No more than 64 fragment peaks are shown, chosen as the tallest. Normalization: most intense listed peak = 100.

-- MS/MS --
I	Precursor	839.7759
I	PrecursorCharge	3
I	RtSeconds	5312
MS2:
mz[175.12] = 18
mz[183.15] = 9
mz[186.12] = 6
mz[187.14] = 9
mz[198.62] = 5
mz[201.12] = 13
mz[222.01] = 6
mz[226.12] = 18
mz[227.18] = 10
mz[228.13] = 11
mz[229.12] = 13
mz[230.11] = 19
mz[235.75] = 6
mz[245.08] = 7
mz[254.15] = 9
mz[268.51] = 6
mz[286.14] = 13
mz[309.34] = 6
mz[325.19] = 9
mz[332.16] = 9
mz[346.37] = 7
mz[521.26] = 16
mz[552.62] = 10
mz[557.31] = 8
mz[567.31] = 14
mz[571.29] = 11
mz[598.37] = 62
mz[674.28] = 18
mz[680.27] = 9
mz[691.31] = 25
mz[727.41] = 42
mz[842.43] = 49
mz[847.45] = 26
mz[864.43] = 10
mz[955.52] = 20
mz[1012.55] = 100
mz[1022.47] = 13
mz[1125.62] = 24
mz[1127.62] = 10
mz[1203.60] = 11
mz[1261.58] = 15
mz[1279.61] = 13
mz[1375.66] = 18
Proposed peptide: YGNELNPSFVGTLLGLDEPLNVR (good, 90%)
PTMs: none
Calculated mass: 2516.2911 Da
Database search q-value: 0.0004
Neutral mass: 2516.306 Da
Order taken from the database: Y1-N6, P7-F9, V10-T12, P19-V22
What each peak is: 175.12 is y1, 201.12 is int(LD-CO), 227.18 is int(LL), 228.13 is int(LN), 229.12 is int(LD), 245.08 is int(DE), 286.14 is int(GLD), 325.19 is int(LNP), 332.16 is int(PSF), 598.37 is y5, 674.28 is b6-NH3, 691.31 is b6, 727.41 is y6, 842.43 is y7, 955.52 is y8, 1012.55 is y9, 1022.47 is b9, 1125.62 is y10, 1261.58 is b12-H2O, 1279.61 is b12, 1375.66 is b13-NH3

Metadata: Peptides were produced with trypsin as the protease. The fragments were produced by HCD.